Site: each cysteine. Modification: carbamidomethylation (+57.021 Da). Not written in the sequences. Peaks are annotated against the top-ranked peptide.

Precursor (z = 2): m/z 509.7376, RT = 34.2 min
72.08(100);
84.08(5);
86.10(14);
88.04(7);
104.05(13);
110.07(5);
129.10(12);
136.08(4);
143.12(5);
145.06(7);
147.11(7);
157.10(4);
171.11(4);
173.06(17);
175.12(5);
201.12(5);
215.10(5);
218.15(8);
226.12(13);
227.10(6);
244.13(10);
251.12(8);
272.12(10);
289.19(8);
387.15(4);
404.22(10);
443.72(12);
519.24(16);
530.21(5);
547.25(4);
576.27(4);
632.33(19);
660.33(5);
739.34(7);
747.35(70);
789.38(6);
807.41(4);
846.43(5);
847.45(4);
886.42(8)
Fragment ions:
72.08,imm V
84.08,imm K-17
86.10,imm L/I
88.04,a1
129.10,y1-18
145.06,a2
147.11,y1
157.10,internal-GV
173.06,b2
201.12,y2-17
215.10,internal-VD
218.15,y2
244.13,a3
251.12,y5-18^2
272.12,b3
289.19,y3
387.15,b4
404.22,y4
443.72,y9-17^2
519.24,y5
632.33,y6
747.35,y7
846.43,y8
886.42,y9-17
Best candidate: DGVDLDDAAK
Assignment confidence: high
Other possibilities: n/a
Formula: C41H67N11O19
Calculated mass: 1017.4615 Da
Precursor mass error: -0.8 ppm
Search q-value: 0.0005
Residues whose order the peaks leave open: D1-G2

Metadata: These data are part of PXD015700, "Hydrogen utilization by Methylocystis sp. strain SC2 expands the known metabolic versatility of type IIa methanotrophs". The origin of the sample is Methylocystis hydrogenophila. Sample details: strain: SC2; material: cells. Digestion protease: trypsin. Instrument for these spectra: Q Exactive.